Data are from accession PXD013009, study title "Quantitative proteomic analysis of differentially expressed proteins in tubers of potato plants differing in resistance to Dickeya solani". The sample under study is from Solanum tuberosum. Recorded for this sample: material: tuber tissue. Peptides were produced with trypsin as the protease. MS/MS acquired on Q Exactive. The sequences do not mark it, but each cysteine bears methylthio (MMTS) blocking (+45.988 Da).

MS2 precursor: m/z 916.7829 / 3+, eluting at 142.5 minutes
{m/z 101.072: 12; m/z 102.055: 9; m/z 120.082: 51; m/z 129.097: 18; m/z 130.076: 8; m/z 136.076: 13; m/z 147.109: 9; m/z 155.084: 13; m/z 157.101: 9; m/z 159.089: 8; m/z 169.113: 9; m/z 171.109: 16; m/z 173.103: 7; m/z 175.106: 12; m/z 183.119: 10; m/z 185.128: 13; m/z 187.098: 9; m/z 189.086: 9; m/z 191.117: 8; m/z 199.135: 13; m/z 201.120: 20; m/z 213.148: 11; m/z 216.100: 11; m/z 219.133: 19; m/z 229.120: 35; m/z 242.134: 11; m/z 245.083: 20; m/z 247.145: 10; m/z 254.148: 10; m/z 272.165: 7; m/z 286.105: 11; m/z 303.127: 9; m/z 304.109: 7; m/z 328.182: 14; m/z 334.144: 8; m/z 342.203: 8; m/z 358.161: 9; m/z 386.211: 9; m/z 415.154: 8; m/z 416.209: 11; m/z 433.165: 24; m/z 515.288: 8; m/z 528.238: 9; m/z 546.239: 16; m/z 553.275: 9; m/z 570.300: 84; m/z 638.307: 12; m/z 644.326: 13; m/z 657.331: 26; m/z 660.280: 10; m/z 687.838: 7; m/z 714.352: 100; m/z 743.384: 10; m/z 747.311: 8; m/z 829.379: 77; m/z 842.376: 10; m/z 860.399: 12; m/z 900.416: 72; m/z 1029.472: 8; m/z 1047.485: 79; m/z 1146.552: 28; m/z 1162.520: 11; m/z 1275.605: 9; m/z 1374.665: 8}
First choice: STDELNSLSSQIVEVVFADGSPSGGPR
Estimated confidence: 99%
Modified residues: none | Theoretical neutral mass: 2747.3250 Da | Explained intensity: 65% | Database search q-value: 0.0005 | Neutral mass: 2747.327 Da
Assigned peaks: immonium Q = 101.072, immonium E = 102.055, immonium F = 120.082, b2 = 189.086, int. SQ = 216.100, int. VE = 229.120, int. VF = 247.145, b3-H2O = 286.105, int. SSQ = 303.127, int. IVE = 342.203, int. DEL = 358.161, y4 = 386.211, b5 = 546.239, y6-NH3 = 553.275, y6 = 570.300, y7 = 657.331, b6 = 660.280, y14++ = 687.838, y8 = 714.352, b7 = 747.311, y9 = 829.379, b8 = 860.399, y10 = 900.416, y11-H2O = 1029.472, y11 = 1047.485, y12 = 1146.552, b11 = 1162.520, b12 = 1275.605, b13 = 1374.665